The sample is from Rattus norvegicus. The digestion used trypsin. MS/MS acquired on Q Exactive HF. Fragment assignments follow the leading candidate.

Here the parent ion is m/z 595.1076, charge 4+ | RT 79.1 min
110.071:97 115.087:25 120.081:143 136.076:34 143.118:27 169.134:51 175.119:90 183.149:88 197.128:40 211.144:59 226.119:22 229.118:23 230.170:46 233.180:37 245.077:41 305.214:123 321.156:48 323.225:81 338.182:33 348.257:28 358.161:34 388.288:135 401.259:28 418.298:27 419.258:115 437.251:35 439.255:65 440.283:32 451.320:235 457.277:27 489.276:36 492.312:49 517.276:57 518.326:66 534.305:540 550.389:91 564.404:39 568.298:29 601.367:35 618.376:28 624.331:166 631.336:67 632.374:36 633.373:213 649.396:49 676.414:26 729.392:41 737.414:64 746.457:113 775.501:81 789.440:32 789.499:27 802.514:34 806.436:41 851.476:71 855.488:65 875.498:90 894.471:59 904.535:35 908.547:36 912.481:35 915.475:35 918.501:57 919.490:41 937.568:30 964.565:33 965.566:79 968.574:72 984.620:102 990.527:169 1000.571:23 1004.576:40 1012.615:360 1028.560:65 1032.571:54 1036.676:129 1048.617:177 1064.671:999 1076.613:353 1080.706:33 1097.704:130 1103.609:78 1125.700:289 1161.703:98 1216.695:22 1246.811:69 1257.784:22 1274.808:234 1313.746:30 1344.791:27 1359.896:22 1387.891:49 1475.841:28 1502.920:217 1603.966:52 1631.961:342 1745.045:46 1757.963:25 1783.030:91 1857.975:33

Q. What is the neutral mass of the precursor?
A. The value is 2376.401 Da, the product of (m/z − 1.00728) and 4.

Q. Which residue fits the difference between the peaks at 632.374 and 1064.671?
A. It works out to 432.297, which fits lysine (K) with a TMTpro tag (residue mass 432.302).

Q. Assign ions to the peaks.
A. 175.119: y(1) | 338.182: y(2) | 437.251: y(3) | 534.305: y(4) | 633.373: y(5) | 746.457: y(6) | 875.498: y(7) | 990.527: y(8) | 1103.609: y(9) | 1216.695: y(10) | 1313.746: y(11) | 419.258: b(1) | 518.326: b(2) | 632.374: b(3) | 1064.671: b(4) | 1274.808: b(6) | 1387.891: b(7) | 1502.920: b(8) | 1631.961: b(9) | 1745.045: b(10) | 321.156: y(2)-17 | 517.276: y(4)-17 | 1257.784: b(6)-17 | 1036.676: a(4) | 1246.811: a(6) | 1359.896: a(7) | 1603.966: a(9) | 169.134: internal VP-28 | 183.149: internal PL-28 | 197.128: internal VP | 211.144: internal PL | 229.118: internal LD | 245.077: internal DE | 358.161: internal LDE | 439.255: internal PLLD | 568.298: internal PLLDE | 136.076: Y immonium | 305.214: whole tag

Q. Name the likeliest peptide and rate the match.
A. [+304.2071]-NVNK[+304.2071]PLLDEIVPVYR [99%]

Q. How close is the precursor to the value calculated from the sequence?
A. Theoretical m/z 595.1079; mass error -0.6 ppm.

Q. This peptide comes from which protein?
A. Golgi resident protein GCP60 (Acbd3, Q7TNY6), residues 468 to 482.

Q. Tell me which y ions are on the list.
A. y1, y2, y3, y4, y5, y6, y7, y8, y9, y10 and y11.

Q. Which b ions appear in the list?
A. b1, b2, b3, b4, b6, b7, b8, b9 and b10.